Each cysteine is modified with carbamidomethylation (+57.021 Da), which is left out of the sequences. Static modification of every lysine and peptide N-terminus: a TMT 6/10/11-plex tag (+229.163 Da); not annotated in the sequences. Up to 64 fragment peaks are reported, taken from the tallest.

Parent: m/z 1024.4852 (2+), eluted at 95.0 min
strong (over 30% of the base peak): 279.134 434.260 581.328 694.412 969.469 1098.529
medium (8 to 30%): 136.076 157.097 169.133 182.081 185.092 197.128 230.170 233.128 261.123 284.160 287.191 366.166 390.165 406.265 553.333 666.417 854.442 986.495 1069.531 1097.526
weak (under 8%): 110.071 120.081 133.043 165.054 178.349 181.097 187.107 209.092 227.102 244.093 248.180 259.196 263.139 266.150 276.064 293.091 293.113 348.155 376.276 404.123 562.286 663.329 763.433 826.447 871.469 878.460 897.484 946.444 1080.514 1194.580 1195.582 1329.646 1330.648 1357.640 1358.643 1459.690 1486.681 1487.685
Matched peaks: 120.081 F immonium, 133.043 C(cam) immonium, 136.076 Y immonium, 157.097 int(SP-28), 169.133 int(PV-28), 182.081 y1, 185.092 int(SP), 187.107 int(VS), 197.128 int(PV), 209.092 int(EP-18), 227.102 int(EP), 230.170 whole tag, 244.093 int(DQ), 259.196 a1, 261.123 y2-18, 266.150 int(PVS-18), 276.064 int(CD), 279.134 y2, 284.160 int(PVS), 287.191 b1, 293.113 int(YE), 348.155 y3-18, 366.166 y3, 390.165 int(PYE), 404.123 int(CDQ), 406.265 a2, 434.260 b2, 553.333 a3, 562.286 y5, 581.328 b3, 666.417 a4, 694.412 b4, 826.447 a5, 854.442 b5, 969.469 b6, 1069.531 a7, 1097.526 b7, 1098.529 b7+i, 1194.580 b8, 1195.582 b8+i, 1329.646 a9, 1357.640 b9, 1486.681 b10
ID: GFFICDQPYEPVSPY (confidence 0.99)
Modified residues: only the fixed ones
Molecular formula: C94[13C]4H135N18[15N]O27S
Calculated mass: 2046.9600 Da
Share of listed intensity explained: 88%
Bonds covered: 13 of 14
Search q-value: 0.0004
Neutral mass: 2046.956 Da

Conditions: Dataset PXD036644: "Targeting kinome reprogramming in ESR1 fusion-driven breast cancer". Species in the dataset: Homo sapiens and Mus musculus. The study profiles proteome, phosphoproteome and enriched kinome of estrogen receptor-positive breast cancer patient-derived xenograft tumors, including ESR1 fusion-driven models, to find kinase reprogramming that could be targeted. Tumors were compared in multiplexed TMT experiments with deep fractionation and by targeted kinobead assays. Sample details: material: patient-derived xenograft tumor; clinical group: ER-positive breast cancer; fraction: 04. Proteins were digested with trypsin. The measurements used LTQ Orbitrap as the mass spectrometer and HCD for fragmentation.